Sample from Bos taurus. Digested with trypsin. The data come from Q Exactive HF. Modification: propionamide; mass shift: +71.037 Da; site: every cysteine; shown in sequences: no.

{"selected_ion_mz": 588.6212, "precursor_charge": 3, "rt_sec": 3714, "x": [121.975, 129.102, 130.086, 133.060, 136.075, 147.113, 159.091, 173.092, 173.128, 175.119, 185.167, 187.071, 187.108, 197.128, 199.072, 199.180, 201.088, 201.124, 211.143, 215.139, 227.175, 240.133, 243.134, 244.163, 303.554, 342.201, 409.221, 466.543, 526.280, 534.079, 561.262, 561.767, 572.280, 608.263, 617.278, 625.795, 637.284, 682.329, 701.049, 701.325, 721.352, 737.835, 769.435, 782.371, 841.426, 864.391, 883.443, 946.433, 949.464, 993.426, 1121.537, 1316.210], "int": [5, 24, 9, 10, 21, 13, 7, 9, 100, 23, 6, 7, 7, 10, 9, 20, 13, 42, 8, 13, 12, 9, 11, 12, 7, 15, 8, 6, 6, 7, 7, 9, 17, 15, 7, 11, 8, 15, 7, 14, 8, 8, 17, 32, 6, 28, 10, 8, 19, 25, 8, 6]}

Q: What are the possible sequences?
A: {"SLAEIEKEYEYSFR": "firm"}

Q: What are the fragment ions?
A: a2 at 173.128, b2 at 201.124, y12++ at 782.371, y6 at 864.391, y7 at 993.426, y1 at 175.119, imm(Y) at 136.075, y4 at 572.280, y10++ at 682.329, y5 at 701.325, int AE at 201.088, int EI-CO at 215.139, a3 at 244.163, y9++ at 625.795, int EI at 243.134, b8-NH3 at 883.443, y8++ iso1 at 561.767, int AE-CO at 173.092, y8 at 1121.537, y3 at 409.221, y11-H2O++ at 737.835, y9-NH3++ at 617.278, y8++ at 561.262

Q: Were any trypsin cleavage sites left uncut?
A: Total missed: 1 (after K7).

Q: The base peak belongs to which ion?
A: The ion a2 gives the peak at m/z 173.128; it corresponds to the first 2 residues (SL), charge 1+, minus CO.